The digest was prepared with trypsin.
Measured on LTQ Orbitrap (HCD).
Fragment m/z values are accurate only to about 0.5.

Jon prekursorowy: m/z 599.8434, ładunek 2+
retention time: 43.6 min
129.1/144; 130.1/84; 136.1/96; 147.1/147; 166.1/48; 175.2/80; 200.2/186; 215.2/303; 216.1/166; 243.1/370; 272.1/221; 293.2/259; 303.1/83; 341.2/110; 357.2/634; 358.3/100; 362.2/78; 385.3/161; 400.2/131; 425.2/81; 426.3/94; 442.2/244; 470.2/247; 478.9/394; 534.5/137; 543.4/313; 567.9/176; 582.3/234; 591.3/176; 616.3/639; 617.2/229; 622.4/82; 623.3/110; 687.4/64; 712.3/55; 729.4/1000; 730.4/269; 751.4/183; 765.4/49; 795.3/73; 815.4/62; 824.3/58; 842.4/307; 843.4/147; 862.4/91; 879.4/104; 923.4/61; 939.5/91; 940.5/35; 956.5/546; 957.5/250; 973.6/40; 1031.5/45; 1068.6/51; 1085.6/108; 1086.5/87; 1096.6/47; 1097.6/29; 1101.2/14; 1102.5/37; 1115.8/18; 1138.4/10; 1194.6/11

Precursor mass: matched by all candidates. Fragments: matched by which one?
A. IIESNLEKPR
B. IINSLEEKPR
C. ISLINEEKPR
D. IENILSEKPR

D, that is, IENILSEKPR. b and y ion matches: 6 for A, 6 for B, 5 for C and 13 for D.

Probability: 99%
Identified fragments:
| m/z | ion |
|---|---|
| 175.2 | y1 +R |
| 272.1 | y2 +P |
| 400.2 | y3 +K |
| 616.3 | y5 +SE |
| 729.4 | y6 +L |
| 842.4 | y7 +I |
| 956.5 | y8 +N |
| 478.9 | y8++ |
| 1085.6 | y9 +E |
| 543.4 | y9++ |
| 243.1 | b2 +IE |
| 357.2 | b3 +N |
| 470.2 | b4 +I |
| 712.3 | y6-NH3 |
| 939.5 | y8-NH3 |
| 1068.6 | y9-NH3 |
| 534.5 | y9-H2O++ |
| 215.2 | a2 |
| 442.2 | a4 |
| 358.3 | b3 isotope |
| 617.2 | y5 isotope |
| 730.4 | y6 isotope |
| 843.4 | y7 isotope |
| 940.5 | y8-NH3 isotope |
| 957.5 | y8 isotope |
| 1086.5 | y9 isotope |